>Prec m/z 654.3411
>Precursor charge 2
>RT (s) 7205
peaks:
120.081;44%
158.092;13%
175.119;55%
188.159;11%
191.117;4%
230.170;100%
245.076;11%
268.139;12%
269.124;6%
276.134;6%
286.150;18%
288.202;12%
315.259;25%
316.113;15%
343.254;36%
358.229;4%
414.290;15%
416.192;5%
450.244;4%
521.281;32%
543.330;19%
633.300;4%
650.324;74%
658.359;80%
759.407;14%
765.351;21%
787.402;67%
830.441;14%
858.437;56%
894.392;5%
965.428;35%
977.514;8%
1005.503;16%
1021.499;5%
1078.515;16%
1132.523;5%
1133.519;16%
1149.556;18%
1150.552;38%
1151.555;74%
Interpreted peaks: y1 +R 175.12, y3 +FQ 450.24, y4 +A 521.28, y5 +E 650.32, y6 +D 765.35, y7 +E 894.39, y8 +A 965.43, b1 +[TMT6plex]-L 343.25, b2 +A 414.29, b3 +E 543.33, b4 +D 658.36, b5 +E 787.40, b6 +A 858.44, b7 +F 1005.50, y1-NH3 158.09, y2-NH3 286.15, y5-NH3 633.30, a1 315.26, a5 759.41, a6 830.44, a7 977.51, internal-ED 245.08, internal-FQ 276.13, internal-AED 316.11, immonium F 120.08, cleaved tag 230.17
What it could be:
* [TMT6plex]-LAEDEAFQR, 99%
Mods: a TMT 6/10/11-plex tag on the N-terminus
Error: -3.3 ppm
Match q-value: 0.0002
Protein match: Plectin (PLEC, Q15149)
Protein positions: 2006-2014
Measured neutral mass: 1306.668 Da

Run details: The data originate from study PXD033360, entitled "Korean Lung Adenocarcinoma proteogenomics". Sample from Homo sapiens. The protease here was trypsin. Spectra were acquired by HCD fragmentation; the instrument was Q Exactive.